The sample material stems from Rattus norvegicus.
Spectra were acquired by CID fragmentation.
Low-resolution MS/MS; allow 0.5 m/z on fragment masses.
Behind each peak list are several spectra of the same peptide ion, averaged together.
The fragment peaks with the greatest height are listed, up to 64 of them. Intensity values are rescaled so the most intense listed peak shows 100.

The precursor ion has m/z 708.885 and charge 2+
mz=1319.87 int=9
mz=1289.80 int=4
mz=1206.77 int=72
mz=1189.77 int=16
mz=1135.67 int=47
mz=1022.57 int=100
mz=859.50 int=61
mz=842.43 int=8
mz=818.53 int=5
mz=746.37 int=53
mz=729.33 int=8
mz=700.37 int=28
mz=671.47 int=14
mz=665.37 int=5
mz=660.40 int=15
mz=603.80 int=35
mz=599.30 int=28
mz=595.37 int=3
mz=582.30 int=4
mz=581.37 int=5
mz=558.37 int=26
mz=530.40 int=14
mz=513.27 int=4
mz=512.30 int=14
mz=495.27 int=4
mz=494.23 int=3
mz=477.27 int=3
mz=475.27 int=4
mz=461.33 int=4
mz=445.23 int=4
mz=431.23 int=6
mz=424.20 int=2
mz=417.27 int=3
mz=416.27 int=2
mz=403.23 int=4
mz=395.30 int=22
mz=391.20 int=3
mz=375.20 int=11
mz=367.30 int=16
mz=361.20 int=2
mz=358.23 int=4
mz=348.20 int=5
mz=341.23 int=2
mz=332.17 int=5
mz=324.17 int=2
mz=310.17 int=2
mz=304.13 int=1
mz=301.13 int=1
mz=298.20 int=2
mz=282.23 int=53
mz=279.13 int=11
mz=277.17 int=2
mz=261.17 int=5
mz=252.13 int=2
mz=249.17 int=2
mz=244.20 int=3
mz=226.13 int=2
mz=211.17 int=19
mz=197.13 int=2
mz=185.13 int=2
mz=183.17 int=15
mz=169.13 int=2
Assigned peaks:
mz,ion
183.17,a2
211.17,b2
244.20,y2-NH3
261.17,y2
282.23,b3
358.23,y3-NH3
367.30,a4
375.20,y3
395.30,b4
494.23,y4-H2O
495.27,y4-NH3
512.30,y4
513.27,y4 isotope
530.40,a5
558.37,b5
581.37,y5-H2O
599.30,y5
603.80,y10(2+)
660.40,y11(2+)
671.47,b6
729.33,y6-NH3
746.37,y6
818.53,b7
842.43,y7-NH3
859.50,y7
1022.57,y8
1135.67,y9
1206.77,y10
1319.87,y11
Candidate: PLALYIFSHNNK
P(correct): 0.99
Molecular formula: C67H101N17O17; Calculated monoisotopic mass: 1415.7561 Da; Cleavages seen: 10 of 11; Order not fixed by the main ion series: N11-K12